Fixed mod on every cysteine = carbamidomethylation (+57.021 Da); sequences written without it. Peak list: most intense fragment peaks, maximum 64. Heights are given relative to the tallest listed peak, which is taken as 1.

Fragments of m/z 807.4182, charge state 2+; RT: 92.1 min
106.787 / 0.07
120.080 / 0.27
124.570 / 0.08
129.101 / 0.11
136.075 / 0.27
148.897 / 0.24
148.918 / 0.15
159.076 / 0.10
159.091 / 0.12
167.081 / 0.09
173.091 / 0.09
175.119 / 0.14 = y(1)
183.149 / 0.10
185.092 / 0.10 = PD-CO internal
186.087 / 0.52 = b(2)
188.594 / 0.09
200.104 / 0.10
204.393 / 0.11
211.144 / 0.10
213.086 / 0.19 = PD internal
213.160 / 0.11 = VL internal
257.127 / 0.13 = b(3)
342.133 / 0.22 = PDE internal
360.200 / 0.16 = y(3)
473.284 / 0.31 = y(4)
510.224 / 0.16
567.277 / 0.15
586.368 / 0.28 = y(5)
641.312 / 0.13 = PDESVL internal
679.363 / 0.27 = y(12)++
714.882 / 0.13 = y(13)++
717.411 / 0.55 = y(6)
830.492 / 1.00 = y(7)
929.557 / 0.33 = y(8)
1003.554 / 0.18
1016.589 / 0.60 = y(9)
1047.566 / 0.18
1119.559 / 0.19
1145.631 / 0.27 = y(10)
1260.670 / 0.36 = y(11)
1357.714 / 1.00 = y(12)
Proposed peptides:
1. ANAPDESVLMLLNAR, high, 99%
Mods: none
Chemical formula: C68H116N20O23S
Calculated monoisotopic mass: 1612.8243 Da
Mass error: -1.5 ppm
Share of listed intensity explained: 70%
Bond coverage: 12 of 14
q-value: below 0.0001
Protein match: WD domain, G-beta repeat-containing protein (TGME49_315140, A0A125YYT5)
Location: 1232-1246
Protein's organism: Toxoplasma gondii
Measured neutral mass: 1612.822 Da
Residues whose order the peaks leave open: A1-N2, N13-A14

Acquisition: The analysed material came from Toxoplasma gondii ME49. The sample: strain: ME49; extract: in-gel tryptic digest. The proteins were cleaved with trypsin. What were the spectra measured on? Orbitrap Eclipse.